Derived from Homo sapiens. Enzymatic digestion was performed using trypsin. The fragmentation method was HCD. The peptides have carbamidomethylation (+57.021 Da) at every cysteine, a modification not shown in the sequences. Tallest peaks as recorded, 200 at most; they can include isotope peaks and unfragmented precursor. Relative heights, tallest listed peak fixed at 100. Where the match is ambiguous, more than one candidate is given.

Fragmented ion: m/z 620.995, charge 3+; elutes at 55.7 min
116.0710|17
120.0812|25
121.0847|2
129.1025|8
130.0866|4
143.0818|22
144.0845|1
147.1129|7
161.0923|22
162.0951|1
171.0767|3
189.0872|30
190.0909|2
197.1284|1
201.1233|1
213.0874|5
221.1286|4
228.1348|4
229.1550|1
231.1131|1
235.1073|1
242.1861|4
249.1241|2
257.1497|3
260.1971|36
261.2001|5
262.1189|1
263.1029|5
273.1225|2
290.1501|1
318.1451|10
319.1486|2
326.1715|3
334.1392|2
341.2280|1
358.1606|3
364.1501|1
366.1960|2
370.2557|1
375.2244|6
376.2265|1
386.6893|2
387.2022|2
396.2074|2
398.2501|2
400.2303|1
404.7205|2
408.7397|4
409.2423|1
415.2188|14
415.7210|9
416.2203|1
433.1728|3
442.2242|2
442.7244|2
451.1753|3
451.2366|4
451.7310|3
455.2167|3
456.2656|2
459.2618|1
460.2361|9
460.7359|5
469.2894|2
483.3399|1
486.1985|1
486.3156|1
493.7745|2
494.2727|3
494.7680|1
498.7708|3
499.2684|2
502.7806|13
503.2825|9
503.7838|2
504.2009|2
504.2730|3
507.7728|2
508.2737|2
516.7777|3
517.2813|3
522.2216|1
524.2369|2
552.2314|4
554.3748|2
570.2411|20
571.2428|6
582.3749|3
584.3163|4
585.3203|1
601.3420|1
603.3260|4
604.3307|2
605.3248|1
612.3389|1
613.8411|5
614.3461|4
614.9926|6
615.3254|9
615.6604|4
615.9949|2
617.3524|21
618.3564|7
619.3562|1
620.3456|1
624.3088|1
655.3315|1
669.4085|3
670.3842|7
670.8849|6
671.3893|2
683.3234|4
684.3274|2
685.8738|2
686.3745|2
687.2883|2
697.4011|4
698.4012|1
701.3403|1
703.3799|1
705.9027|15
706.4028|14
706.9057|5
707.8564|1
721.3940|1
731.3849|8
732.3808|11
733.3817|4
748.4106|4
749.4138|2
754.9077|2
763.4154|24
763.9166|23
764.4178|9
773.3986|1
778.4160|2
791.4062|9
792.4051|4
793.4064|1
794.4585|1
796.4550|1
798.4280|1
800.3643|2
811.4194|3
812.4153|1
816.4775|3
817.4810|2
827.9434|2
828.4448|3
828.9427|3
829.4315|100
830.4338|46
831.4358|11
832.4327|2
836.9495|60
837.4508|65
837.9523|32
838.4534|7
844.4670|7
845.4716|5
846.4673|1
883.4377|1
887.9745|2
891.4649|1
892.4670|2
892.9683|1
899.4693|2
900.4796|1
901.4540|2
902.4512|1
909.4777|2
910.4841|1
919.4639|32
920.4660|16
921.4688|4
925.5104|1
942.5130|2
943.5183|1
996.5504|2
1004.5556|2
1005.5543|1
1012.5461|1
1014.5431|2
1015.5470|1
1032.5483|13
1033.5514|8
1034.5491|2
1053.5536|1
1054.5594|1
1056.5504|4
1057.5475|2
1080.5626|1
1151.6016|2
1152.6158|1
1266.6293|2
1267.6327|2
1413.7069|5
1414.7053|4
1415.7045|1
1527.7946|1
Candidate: (+43.01)-IEFTTRQLPDLEDLK - confident
Formula: C82H133N21O28
Calculated monoisotopic mass: 1859.9629 Da
Peaks accounted for: 829.4315 y(7), 830.4338 y(7) isotope, 260.1971 y(2), 919.4639 b(7), 120.0812 F immonium, 763.4154 a(6), 617.3524 y(5), 570.2411 int. PDLED, 920.4660 b(7) isotope, 415.2188 y(7)^2, 1032.5483 b(8), 732.3808 y(6), 831.4358 y(7) 2nd isotope, 415.7210 y(7)^2 isotope, 764.4178 a(6) isotope, 460.2361 b(7)^2, 615.3254 precursor-17^3, 791.4062 b(6), 1033.5514 b(8) isotope, 129.1025 a(1), 147.1129 y(1), 618.3564 y(5) isotope, 614.9926 precursor-18^3, 571.2428 int. PDLED isotope, 375.2244 y(3), 613.8411 y(10)^2, 213.0874 int. PD, 460.7359 b(7)^2 isotope, 261.2001 y(2) isotope, 130.0866 y(1)-17, 683.3234 int. PDLEDL, 615.6604 precursor-17^3 isotope, 733.3817 y(6) isotope, 921.4688 b(7) 2nd isotope, 242.1861 y(2)-18, 792.4051 b(6) isotope, 221.1286 int. FT-28, 614.3461 y(10)^2 isotope, 326.1715 int. LPD, 455.2167 int. PDLE, 811.4194 y(7)-18, 516.7777 b(8)^2, 517.2813 b(8)^2 isotope, 358.1606 int. DLE, 1034.5491 b(8) 2nd isotope, 1004.5556 a(8), 507.7728 b(8)-18^2, 508.2737 b(8)-18^2 isotope, 398.2501 int. RQL, 942.5130 y(8), 832.4327 y(7) 3rd isotope, 1014.5431 b(8)-18, 249.1241 int. FT, 387.2022 b(6)-18^2, 121.0847 F immonium isotope, 901.4540 b(7)-18, 684.3274 int. PDLEDL isotope, 615.9949 precursor-17^3 2nd isotope, 396.2074 b(6)^2, 812.4153 y(7)-18 isotope, 891.4649 a(7), 773.3986 b(6)-18, 1005.5543 a(8) isotope, 376.2265 y(3) isotope, 416.2203 y(7)^2 2nd isotope, 793.4064 b(6) 2nd isotope, 619.3562 y(5) 2nd isotope, 943.5183 y(8) isotope, 1015.5470 b(8)-18 isotope, 605.3248 y(10)-17^2, 1053.5536 y(9)-17, 902.4512 b(7)-18 isotope, 1054.5594 y(9)-17 isotope, 231.1131 int. FT-18